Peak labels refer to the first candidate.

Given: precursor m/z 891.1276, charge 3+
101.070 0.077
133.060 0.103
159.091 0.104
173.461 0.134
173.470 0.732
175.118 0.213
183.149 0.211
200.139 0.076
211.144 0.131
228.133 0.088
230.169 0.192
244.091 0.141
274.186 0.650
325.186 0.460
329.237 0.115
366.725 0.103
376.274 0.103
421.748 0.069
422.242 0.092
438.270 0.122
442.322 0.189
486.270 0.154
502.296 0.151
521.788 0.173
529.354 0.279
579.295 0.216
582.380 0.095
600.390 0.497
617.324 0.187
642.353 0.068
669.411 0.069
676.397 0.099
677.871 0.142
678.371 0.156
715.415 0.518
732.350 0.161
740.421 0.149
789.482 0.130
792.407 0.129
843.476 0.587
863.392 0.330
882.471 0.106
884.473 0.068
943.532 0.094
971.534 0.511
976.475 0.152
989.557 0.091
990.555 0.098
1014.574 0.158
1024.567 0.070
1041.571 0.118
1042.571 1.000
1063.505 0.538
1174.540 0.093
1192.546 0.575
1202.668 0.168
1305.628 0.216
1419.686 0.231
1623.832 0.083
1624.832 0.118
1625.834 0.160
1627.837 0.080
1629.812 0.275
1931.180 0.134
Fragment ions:
Imm-Q: 101.070
y1: 175.118
internal PL-CO: 183.149
internal LN-CO: 200.139
internal PL: 211.144
internal LN: 228.133
tag ion: 230.169
internal N(+0.98)Q: 244.091
y2: 274.186
internal PLN: 325.186
b1: 329.237
internal PLNI: 438.270
b2: 442.322
y4: 502.296
b3: 529.354
b4-H2O: 582.380
b4: 600.390
y5: 617.324
b5: 715.415
y6: 732.350
b6: 843.476
y7: 863.392
b7: 971.534
y8: 976.475
a8: 1014.574
b8-H2O: 1024.567
b8: 1042.571
y9: 1063.505
y10-H2O: 1174.540
y10: 1192.546
y11: 1305.628
y12: 1419.686
y14: 1629.812
Interpretation: (+229.16)-VLSAN(+0.98)QQAPLNIESLMDDIDVR
Estimated probability: 0.99
Chemical formula: C111[13C]4H192N29[15N]O40S | Backbone bonds with an ion: 19 of 21 | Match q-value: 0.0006 | Measured neutral mass: 2670.361 Da

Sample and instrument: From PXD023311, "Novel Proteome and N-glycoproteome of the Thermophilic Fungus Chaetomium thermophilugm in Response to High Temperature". Sample origin: Thermochaetoides thermophila. Conditions of this sample: strain: CGMCC 3.17990; material: mycelium; medium: CCM medium; time: 3 days growth; temperature: 30, 50 and 55 °C mixed in one TMT set; fraction: 12. Enzyme: trypsin. The instrument was Q Exactive Plus, and the fragmentation method was HCD.